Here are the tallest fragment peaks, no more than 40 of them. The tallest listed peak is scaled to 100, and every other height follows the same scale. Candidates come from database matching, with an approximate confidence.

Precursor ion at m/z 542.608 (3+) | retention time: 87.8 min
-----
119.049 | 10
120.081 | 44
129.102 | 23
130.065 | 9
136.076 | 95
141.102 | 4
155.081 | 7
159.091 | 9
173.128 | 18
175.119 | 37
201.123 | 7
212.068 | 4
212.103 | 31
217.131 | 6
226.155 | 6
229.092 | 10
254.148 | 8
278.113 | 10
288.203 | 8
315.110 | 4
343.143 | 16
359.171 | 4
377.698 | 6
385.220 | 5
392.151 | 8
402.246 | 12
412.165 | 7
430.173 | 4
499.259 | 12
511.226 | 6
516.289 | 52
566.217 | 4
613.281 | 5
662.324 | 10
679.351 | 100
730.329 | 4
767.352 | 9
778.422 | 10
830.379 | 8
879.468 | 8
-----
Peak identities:
175.119	y1
288.203	y2
402.246	y3
516.289	y4
679.351	y5
778.422	y6
879.468	y7
359.171	b3
385.220	y3-NH3
499.259	y4-NH3
662.324	y5-NH3
730.329	b7-NH3
830.379	b8-H2O
217.131	a2
173.128	int(TV-CO)
201.123	int(TV)
212.103	int(PN)
229.092	int(NN)
278.113	int(YN)
343.143	int(PNM)
430.173	int(PNMS)
120.081	imm F
136.076	imm Y
Possible peptides:
* FPNMSVATVYNNLR (prob. 99%)
PTMs: none
Calculated monoisotopic mass: 1624.8032 Da
Intensity explained: 80%
Bonds covered: 8 of 13
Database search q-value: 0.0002
Observed mass: 1624.802 Da

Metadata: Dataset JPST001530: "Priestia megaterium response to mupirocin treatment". Sample source (organism): Priestia megaterium NBRC 15308 = ATCC 14581. Experimental condition: strain: NBRC 15308 (ATCC 14581). Digestion enzyme: trypsin. Recorded on Q Exactive.